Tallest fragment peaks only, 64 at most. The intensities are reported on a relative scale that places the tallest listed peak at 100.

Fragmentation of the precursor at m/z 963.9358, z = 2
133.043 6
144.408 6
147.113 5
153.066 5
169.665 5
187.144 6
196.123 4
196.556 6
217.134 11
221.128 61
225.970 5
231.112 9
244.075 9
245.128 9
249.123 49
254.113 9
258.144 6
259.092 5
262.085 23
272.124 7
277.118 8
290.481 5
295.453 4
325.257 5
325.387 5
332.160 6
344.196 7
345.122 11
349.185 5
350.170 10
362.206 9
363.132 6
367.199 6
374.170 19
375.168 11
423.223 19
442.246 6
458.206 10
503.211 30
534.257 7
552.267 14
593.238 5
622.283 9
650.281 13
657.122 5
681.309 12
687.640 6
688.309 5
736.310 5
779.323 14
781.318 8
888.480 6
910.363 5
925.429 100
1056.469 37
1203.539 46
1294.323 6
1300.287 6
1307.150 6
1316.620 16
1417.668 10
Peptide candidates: {"TFTC[Carbamidomethyl]TLFMPFEEFEK": "99%"}
Chemical formula: C90H127N17O26S2 | Theoretical neutral mass: 1925.8580 Da | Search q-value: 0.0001 | From protein: Kynurenine 3-monooxygenase (KMO, A0A671TTI4) | Taxon: Sparus aurata
Peaks accounted for: 147.113: y(1), 423.223: y(3), 552.267: y(4), 681.309: y(5), 925.429: y(7), 1056.469: y(8), 1203.539: y(9), 1316.620: y(10), 1417.668: y(11), 249.123: b(2), 350.170: b(3), 258.144: y(2)-H2O, 534.257: y(4)-H2O, 231.112: b(2)-H2O, 332.160: b(3)-H2O, 593.238: b(5)-H2O, 221.128: a(2), 217.134: internal PF-CO, 244.075: internal TC[Carbamidomethyl]-H2O, 245.128: internal PF, 259.092: internal EE, 262.085: internal TC[Carbamidomethyl], 277.118: internal FE, 344.196: internal TLF-H2O, 345.122: internal TC[Carbamidomethyl]T-H2O, 362.206: internal TLF, 363.132: internal TC[Carbamidomethyl]T, 374.170: internal PFE, 375.168: internal C[Carbamidomethyl]TL, 503.211: internal PFEE, 650.281: internal PFEEF, 779.323: internal PFEEFE, 133.043: imm. C(cam)

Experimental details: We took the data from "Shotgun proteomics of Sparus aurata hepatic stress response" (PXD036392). Organism of origin: Sparus aurata. Sample conditions: material: liver; trial: net handling; time: 45 days. Protease for the digest: trypsin. The mass spectrometer was Q Exactive.